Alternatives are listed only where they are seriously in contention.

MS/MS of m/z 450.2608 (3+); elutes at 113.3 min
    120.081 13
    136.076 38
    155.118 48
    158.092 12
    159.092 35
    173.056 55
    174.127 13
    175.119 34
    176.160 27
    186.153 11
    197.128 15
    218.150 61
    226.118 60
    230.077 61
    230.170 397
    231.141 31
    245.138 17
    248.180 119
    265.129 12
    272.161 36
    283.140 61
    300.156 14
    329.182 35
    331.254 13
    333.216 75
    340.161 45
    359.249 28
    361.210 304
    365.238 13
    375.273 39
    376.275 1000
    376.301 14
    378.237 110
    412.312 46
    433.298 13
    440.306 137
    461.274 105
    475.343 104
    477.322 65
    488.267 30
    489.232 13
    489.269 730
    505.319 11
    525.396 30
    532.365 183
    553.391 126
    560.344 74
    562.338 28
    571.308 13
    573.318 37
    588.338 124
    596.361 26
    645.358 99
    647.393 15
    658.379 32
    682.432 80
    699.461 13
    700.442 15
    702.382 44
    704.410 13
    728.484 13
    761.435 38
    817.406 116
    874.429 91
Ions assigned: 376.28 [y1] | 475.34 [y2] | 532.37 [y3] | 647.39 [y4] | 704.41 [y5] | 761.44 [y6] | 361.21 [b1] | 489.27 [b2] | 588.34 [b3] | 645.36 [b4] | 702.38 [b5] | 817.41 [b6] | 874.43 [b7] | 359.25 [y1-NH3] | 571.31 [b3-NH3] | 333.22 [a1] | 461.27 [a2] | 560.34 [a3] | 173.06 [int. GD] | 230.08 [int. GGD] | 230.17 [tag ion]
Plausible peptides:
- [+229.1629]-MQVGGDGVK[+229.1629] (confident)
Elemental formula: C52[13C]8H103N13[15N]2O17S; Precursor mass error: +1.4 ppm; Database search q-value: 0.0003; Protein: Neuroblast differentiation-associated protein AHNAK (AHNAK, Q09666); Taxon: Homo sapiens

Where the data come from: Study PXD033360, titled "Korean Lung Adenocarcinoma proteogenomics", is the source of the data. Sample species: Homo sapiens. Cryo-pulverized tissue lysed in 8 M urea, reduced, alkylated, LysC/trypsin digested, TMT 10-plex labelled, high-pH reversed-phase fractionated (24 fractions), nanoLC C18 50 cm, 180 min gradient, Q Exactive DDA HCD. The sample: material: lung tissue; clinical group: never-smoker lung adenocarcinoma without EGFR or ALK alteration; extract: tryptic peptides, high-pH reversed-phase fraction, global proteome; fraction: 22. The peptides come from proteins digested with trypsin. How were the spectra acquired? On Q Exactive, using HCD.